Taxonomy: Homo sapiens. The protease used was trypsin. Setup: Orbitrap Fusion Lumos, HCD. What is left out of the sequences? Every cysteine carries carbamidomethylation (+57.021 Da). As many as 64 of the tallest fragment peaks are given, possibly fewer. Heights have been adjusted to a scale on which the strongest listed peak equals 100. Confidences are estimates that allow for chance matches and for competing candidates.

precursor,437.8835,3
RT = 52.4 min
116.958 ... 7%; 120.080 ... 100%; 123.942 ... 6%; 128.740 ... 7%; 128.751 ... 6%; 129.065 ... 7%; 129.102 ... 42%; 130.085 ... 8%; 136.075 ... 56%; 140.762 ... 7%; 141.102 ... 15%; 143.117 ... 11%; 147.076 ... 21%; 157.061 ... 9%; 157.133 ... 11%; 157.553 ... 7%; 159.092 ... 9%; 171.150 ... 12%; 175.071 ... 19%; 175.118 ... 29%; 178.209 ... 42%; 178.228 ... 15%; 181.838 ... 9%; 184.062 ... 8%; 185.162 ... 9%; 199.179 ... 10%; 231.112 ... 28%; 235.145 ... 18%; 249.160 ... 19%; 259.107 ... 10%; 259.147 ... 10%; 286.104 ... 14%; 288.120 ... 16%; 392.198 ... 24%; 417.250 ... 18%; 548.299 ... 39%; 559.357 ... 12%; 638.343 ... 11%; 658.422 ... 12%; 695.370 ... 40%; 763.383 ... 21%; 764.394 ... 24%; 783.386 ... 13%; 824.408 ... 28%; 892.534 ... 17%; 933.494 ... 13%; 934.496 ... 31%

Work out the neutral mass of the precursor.
Result 1310.629 Da; calc: (m/z − 1.00728) × 3.

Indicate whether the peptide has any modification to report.
Yes, this peptide carries a diglycine remnant of ubiquitin on K9.

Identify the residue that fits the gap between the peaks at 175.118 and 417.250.
With a residue mass of 242.138, lysine (K) with a diglycine remnant of ubiquitin matches the gap of 242.132.

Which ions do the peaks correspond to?
- imm(F), 120.08
- a2, 147.08
- b2-H2O, 157.06
- b2, 175.07
- y1, 175.12
- b3-H2O, 286.10
- internal-SEA, 288.12
- y2, 417.25
- y3, 548.30
- y4, 695.37
- y5, 824.41

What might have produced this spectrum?
SSEALEFMK(+114.04)R 99%